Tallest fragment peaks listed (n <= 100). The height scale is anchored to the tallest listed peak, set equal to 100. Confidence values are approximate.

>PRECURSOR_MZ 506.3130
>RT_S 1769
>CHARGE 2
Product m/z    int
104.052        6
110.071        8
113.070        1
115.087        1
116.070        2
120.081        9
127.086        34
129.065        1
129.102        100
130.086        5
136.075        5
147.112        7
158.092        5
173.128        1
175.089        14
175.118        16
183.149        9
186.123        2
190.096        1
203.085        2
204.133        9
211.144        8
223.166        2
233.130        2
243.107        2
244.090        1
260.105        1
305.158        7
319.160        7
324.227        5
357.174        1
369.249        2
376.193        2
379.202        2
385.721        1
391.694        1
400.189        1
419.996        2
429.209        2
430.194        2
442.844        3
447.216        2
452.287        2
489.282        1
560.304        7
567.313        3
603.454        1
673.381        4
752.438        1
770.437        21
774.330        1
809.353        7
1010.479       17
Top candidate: IKPLLQDGK (0.99)
Formula: C46H82N12O13 | Precursor mass error: -1.0 ppm | Cleavages seen: 7 of 8 | Neutral mass: 1010.611 Da | Order not shown by the fragments: I1-K2
Ion assignments: 129.102 is y1-18, 130.086 is y1-17, 147.112 is y1, 186.123 is y2-18, 204.133 is y2, 319.160 is y3, 385.721 is y7^2, 429.209 is y4-18, 430.194 is y4-17, 447.216 is y4, 560.304 is y5, 673.381 is y6, 770.437 is y7

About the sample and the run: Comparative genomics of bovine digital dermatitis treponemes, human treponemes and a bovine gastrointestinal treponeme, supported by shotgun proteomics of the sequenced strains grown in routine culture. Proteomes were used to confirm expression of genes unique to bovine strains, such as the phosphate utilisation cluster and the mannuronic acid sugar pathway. Sample details: material: cell pellet. The proteins had been digested by trypsin. Source instrument: Q Exactive.